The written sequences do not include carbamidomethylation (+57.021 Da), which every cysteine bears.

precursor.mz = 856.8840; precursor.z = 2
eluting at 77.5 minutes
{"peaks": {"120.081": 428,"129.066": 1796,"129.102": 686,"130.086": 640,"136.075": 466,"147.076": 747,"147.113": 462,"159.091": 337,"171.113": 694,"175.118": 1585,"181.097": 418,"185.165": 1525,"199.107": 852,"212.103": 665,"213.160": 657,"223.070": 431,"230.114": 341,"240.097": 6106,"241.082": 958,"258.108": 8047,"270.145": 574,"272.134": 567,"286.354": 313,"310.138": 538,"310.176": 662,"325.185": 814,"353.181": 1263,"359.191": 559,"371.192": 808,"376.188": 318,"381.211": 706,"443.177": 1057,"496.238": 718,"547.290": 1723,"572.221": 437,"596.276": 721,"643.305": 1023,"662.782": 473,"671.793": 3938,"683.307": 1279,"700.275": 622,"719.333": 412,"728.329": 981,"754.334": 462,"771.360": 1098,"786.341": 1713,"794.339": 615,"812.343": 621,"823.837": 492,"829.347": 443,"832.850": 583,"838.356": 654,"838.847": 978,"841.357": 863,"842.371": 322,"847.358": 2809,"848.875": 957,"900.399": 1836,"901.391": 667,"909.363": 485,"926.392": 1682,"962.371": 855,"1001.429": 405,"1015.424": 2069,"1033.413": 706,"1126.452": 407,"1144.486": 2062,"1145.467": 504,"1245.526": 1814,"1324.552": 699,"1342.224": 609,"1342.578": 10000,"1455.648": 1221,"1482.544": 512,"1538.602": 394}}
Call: EQLPTEDEQFDAYK
How sure: 0.99
Formula: C75H109N17O29; Monoisotopic mass: 1711.7577 Da; Error: -2.5 ppm; Matched intensity: 62%; Bond coverage: 12 of 13; Protein match: Phosphoenolpyruvate-protein phosphotransferase (BATR1942_04720, A0ABM5LVL8); Residues: 305-318; Measured neutral mass: 1711.753 Da; Stretches of unproven order: E1-Q2
Peak assignments: 147.113 y1 | 310.176 y2 | 381.211 y3 | 496.238 y4 | 643.305 y5 | 771.360 y6 | 900.399 y7 | 1015.424 y8 | 1144.486 y9 | 1245.526 y10 | 1342.578 y11 | 671.793 y11++ | 1455.648 y12 | 728.329 y12++ | 258.108 b2 | 371.192 b3 | 129.102 y1-H2O | 130.086 y1-NH3 | 754.334 y6-NH3 | 1126.452 y9-H2O | 1324.552 y11-H2O | 662.782 y11-H2O++ | 719.333 y12-H2O++ | 240.097 b2-H2O | 241.082 b2-NH3 | 353.181 b3-H2O | 230.114 a2 | 171.113 int. PT-CO | 181.097 int. PT-H2O | 199.107 int. PT | 443.177 int. PTED | 572.221 int. PTEDE | 700.275 int. PTEDEQ | 120.081 imm F | 136.075 imm Y

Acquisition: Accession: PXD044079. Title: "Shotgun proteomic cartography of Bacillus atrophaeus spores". Biological source: Bacillus atrophaeus ATCC 9372. The sample: strain: ATCC 9372; material: spores; extract: SDS-PAGE single band, trypsin digest. Enzyme: trypsin. Instrument used: Q Exactive HF.